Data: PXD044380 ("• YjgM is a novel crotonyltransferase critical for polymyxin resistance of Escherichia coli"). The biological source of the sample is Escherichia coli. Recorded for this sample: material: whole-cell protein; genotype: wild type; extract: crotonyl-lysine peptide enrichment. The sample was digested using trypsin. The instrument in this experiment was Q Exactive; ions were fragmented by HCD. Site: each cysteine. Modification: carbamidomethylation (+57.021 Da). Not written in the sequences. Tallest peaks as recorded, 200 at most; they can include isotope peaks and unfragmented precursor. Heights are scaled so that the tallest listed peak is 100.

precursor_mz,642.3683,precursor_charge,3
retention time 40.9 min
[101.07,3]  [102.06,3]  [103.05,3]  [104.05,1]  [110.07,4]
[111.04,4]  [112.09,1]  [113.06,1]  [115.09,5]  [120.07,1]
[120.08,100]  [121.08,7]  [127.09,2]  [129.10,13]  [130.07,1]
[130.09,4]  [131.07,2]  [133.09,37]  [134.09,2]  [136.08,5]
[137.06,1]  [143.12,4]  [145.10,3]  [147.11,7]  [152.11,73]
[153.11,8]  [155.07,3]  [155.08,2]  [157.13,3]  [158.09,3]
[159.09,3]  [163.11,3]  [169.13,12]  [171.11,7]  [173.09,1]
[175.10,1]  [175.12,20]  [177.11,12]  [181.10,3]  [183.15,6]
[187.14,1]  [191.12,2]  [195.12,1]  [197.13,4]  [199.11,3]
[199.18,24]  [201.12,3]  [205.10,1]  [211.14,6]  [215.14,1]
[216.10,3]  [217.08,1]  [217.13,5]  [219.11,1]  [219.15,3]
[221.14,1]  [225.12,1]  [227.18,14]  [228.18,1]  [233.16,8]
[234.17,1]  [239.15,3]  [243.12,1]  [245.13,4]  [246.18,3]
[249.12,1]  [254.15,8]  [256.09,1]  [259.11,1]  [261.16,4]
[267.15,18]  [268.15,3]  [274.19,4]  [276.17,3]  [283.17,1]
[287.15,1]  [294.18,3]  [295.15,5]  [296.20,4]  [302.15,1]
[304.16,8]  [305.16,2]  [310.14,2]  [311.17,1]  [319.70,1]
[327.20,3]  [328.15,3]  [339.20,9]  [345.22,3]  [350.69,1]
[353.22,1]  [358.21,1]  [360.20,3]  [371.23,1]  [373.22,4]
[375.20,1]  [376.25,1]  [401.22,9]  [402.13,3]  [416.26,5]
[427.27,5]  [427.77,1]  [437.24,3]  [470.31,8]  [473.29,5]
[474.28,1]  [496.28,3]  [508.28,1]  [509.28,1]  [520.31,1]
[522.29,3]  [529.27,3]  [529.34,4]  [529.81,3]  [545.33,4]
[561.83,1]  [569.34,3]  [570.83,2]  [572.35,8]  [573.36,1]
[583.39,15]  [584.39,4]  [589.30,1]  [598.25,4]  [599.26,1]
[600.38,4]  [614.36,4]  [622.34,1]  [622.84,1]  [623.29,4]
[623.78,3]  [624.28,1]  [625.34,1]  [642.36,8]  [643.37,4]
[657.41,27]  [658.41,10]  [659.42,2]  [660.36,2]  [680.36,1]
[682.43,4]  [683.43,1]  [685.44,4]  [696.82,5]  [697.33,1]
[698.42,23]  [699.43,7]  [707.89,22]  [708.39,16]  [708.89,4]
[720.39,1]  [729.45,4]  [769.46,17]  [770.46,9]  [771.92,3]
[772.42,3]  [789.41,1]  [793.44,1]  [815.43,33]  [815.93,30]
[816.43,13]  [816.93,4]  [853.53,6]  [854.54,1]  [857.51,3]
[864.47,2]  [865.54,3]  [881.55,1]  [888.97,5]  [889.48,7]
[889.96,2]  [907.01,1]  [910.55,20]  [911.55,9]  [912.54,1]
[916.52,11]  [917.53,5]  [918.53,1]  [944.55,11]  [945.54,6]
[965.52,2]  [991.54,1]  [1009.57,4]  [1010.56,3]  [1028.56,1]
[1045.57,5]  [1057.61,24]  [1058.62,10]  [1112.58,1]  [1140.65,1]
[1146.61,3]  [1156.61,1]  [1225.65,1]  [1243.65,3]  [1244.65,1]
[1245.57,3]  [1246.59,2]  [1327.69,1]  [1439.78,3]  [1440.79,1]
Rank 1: LPFKPVPTEFADLK(+68.03)VR, 0.99
PTMs: crotonylation on K14 | Explained intensity: 26% | Bond coverage: 13 of 15 | Protein match: D-serine transporter DsdX (dsdX, P08555) | Protein positions: 205-220 | Taxon: Escherichia coli
Ion assignments: y1 at 175.12 | y2 at 274.19 | y3 at 470.31 | y4 at 583.39 | y5 at 698.42 | y6 at 769.46 | y7 at 916.52 | y8 at 1045.57 | y9 at 1146.61 | y10++ at 622.34 | y12 at 1439.78 | y12++ at 720.39 | b2 at 211.14 | b3 at 358.21 | b6 at 682.43 | b9 at 1009.57 | y1-NH3 at 158.09 | y10-H2O at 1225.65 | b9-H2O++ at 496.28 | a2 at 183.15 | int PVP at 294.18 | int PTE-H2O at 310.14 | int PTE at 328.15 | int PFK at 373.22 | int PFKPV at 569.34 | imm E at 102.06 | imm R-NH3 at 112.09 | imm F at 120.08 | imm F 13C at 121.08 | y10++ 13C at 622.84 | b6 13C at 683.43 | y5 13C at 699.43 | y6 13C at 770.46 | y7 13C at 917.53 | y7 13C2 at 918.53 | y12 13C at 1440.79